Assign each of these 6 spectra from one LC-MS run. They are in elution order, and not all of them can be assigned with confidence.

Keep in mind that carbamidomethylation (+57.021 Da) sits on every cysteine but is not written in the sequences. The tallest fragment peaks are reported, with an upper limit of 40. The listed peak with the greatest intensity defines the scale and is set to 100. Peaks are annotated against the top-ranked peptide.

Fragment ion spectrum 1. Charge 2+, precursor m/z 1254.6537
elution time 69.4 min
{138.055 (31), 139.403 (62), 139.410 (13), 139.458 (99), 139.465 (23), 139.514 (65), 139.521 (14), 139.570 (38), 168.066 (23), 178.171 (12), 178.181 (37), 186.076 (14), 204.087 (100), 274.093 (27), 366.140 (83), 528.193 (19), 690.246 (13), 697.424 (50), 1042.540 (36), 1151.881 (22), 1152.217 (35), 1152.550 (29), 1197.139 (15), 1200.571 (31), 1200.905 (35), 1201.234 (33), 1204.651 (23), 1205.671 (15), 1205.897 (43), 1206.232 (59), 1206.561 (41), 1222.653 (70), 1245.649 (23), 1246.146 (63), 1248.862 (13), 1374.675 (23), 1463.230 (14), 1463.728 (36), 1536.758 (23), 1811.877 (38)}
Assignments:
* 1222.65 = prec-CH4SO++
* 1246.15 = prec-NH3++
* 697.42 = b7+
* 1811.88 = y17+
* 1245.65 = prec-H2O++
* 1197.14 = y23++
Peptide candidates:
1. DKGIGLIPTVNSPGHM[+15.9949]DAILNAMK (prob. 40%)
2. DKGIGLIPTVNSPGHMDAILNAM[+15.9949]K (prob. 20%)
Measured neutral mass: 2507.293 Da

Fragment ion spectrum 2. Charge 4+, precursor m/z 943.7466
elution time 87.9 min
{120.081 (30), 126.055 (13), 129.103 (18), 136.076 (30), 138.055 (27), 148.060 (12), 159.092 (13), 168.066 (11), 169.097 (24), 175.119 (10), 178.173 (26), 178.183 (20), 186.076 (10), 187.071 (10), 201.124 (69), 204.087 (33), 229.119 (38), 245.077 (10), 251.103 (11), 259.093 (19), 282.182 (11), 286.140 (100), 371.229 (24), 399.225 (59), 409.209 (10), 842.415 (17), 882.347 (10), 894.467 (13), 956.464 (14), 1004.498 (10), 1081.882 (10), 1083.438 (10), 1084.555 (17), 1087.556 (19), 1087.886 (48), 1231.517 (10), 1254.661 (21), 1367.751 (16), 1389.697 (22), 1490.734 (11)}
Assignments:
* 286.14 = b3+
* 201.12 = a2+
* 399.23 = b4+
* 1087.89 = y30+++ isotope
* 229.12 = b2+
* 120.08 = imm(F)
* 371.23 = a4+
* 169.10 = PA internal
* 1389.70 = y25++
* 1254.66 = y11+
* 1087.56 = y30+++
* 129.10 = y1-H2O+
* 842.42 = y7+
* 1084.56 = y9+
* 1367.75 = y12+
* 956.46 = y8+
* 282.18 = IPA internal
* 409.21 = y3+
* 187.07 = DA internal
Peptide candidates:
1. DIGLIPAINSPGHMDAMLVAMEKLGIKNPQAHFDK (prob. 90%)
Calculated monoisotopic mass: 3770.9310 Da | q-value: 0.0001 | Measured neutral mass: 3770.957 Da

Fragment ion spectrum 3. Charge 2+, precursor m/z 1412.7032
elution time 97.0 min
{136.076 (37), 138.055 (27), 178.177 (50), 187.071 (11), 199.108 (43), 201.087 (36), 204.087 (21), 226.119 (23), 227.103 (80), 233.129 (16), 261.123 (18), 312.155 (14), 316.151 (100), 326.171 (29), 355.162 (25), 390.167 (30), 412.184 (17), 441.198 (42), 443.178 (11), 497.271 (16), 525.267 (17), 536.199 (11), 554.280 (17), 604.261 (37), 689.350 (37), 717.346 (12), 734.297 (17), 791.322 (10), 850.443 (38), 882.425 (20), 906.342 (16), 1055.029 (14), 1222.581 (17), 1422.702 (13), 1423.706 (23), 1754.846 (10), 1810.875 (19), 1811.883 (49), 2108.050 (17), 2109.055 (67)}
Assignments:
* 441.20 = PEVD internal
* 850.44 = y7+
* 604.26 = b5+
* 136.08 = imm(Y)
* 689.35 = a6+
* 390.17 = b3+
* 326.17 = PEV internal
* 1810.88 = y16+
* 261.12 = b2+
* 1222.58 = y10+
* 2108.05 = y19+
* 554.28 = PEVDL internal
* 233.13 = a2+
* 1422.70 = y12+
* 717.35 = b6+
Peptide candidates:
1. YPEVDLPTVGSMLSIWADRPSAEYK (prob. 90%)
Calculated monoisotopic mass: 2823.3789 Da | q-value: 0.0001 | Measured neutral mass: 2823.392 Da

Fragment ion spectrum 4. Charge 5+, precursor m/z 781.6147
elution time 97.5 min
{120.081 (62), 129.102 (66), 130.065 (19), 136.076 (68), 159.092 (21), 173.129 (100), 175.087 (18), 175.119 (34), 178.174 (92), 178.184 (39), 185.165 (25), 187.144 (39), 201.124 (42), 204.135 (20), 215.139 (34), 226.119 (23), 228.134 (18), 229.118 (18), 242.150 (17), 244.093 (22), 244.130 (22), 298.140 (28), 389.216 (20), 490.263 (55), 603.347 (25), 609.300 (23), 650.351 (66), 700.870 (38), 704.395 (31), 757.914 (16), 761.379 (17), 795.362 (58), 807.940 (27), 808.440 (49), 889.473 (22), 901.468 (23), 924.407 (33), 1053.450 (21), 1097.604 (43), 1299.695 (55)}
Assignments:
* 136.08 = imm(Y)
* 129.10 = y1-H2O+
* 120.08 = imm(F)
* 490.26 = y5+
* 704.40 = y7+
* 185.17 = a2+
* 603.35 = y6+
* 204.14 = y2+
* 389.22 = y4+
Peptide candidates:
1. IVDKASELGYSDVHLLLGNDGLRFLLDDMTITANGK (prob. 60%)
Measured neutral mass: 3903.037 Da

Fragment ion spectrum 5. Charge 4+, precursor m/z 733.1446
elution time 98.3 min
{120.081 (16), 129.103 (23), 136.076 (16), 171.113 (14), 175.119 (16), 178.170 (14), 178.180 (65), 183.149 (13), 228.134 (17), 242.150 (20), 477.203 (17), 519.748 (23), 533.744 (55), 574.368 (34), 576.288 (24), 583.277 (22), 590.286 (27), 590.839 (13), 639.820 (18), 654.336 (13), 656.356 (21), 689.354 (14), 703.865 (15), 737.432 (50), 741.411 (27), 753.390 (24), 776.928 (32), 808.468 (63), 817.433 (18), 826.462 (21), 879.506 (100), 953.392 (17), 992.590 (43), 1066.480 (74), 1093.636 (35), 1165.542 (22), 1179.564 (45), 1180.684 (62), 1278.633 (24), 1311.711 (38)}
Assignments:
* 879.51 = y8+
* 1066.48 = b11+
* 808.47 = y7+
* 533.74 = b11++
* 737.43 = y6+
* 1179.56 = b12+
* 992.59 = y9+
* 1311.71 = y12+
* 1093.64 = y10+
* 574.37 = y5+
* 776.93 = y15++
* 741.41 = y14++
* 590.29 = b12++
* 753.39 = b16++
* 1278.63 = b13+
* 656.36 = y12++
* 826.46 = y16++
* 242.15 = AGL internal
* 639.82 = b13++
* 228.13 = VAG internal
* 136.08 = imm(Y)
* 175.12 = y1+
* 171.11 = GL internal
* 689.35 = b14++
* 590.84 = y11++
* 183.15 = a2+
Peptide candidates:
1. LPETGTHDSAGLVVAGLMSTLAAYGLTKR (prob. 99%)
Calculated monoisotopic mass: 2928.5379 Da | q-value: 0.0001 | Measured neutral mass: 2928.549 Da

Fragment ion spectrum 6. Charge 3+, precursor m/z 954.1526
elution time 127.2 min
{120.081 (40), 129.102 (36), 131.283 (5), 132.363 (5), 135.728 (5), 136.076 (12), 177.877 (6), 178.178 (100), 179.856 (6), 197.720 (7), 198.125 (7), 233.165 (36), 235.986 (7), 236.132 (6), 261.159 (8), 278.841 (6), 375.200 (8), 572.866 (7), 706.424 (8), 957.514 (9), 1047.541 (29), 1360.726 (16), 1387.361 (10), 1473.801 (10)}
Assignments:
* 120.08 = imm(F)
* 233.17 = a2+
* 129.10 = y1-H2O+
* 1047.54 = y10+
* 1360.73 = y13+
* 136.08 = imm(Y)
* 1473.80 = y14+
* 706.42 = y7+
* 261.16 = b2+
* 375.20 = b3+
Peptide candidates:
1. FLNTNGDWYYILGQKPEDGGGFLKK (prob. 90%)
Calculated monoisotopic mass: 2859.4232 Da | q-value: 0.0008 | Measured neutral mass: 2859.436 Da

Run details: Digestion enzyme: trypsin. Measured on Orbitrap Fusion Lumos (HCD).